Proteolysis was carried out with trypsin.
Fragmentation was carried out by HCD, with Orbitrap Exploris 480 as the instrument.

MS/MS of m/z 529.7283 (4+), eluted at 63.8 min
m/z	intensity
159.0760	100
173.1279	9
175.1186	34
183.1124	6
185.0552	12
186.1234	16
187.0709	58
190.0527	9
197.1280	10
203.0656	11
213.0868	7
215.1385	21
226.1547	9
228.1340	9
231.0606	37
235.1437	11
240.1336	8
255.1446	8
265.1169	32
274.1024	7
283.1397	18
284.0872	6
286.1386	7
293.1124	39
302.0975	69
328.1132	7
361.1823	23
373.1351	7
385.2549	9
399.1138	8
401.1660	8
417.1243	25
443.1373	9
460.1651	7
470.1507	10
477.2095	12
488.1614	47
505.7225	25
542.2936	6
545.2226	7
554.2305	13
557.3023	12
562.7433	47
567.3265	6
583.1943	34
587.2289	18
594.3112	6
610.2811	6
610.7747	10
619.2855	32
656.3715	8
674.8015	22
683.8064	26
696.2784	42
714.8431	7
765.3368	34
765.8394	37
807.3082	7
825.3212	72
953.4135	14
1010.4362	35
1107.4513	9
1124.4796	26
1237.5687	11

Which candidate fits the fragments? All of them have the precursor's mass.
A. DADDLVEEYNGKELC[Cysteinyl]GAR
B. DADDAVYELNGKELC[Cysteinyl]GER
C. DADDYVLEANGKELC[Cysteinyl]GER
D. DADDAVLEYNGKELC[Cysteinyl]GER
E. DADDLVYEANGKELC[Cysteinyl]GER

B: DADDAVYELNGKELC[Cysteinyl]GER. Ion types: b and y; matched: 4 for A, 20 for B, 14 for C, 17 for D and 14 for E.

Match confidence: highly likely
Fragment assignments: y1 = 175.1186; y3 = 361.1823; y4 = 583.1943; y5 = 696.2784; y6 = 825.3212; y7 = 953.4135; y7++ = 477.2095; y8 = 1010.4362; y8++ = 505.7225; y9 = 1124.4796; y9++ = 562.7433; y10 = 1237.5687; y10++ = 619.2855; y11++ = 683.8064; y12++ = 765.3368; b2 = 187.0709; b3 = 302.0975; b4 = 417.1243; b5 = 488.1614; b6 = 587.2289; y6-H2O = 807.3082; y9-NH3 = 1107.4513; y9-NH3++ = 554.2305; y10-H2O++ = 610.2811; y10-NH3++ = 610.7747; y11-H2O++ = 674.8015; b3-H2O = 284.0872; b4-H2O = 399.1138; b5-H2O = 470.1507; a2 = 159.0760; a3 = 274.1024; a5 = 460.1651; int. GK = 186.1234; int. DD-CO = 203.0656; int. LN = 228.1340; int. DD = 231.0606; int. YE-CO = 265.1169; int. DAV = 286.1386; int. YE = 293.1124; int. ADDA = 373.1351; int. DDAV = 401.1660; y12++ isotope = 765.8394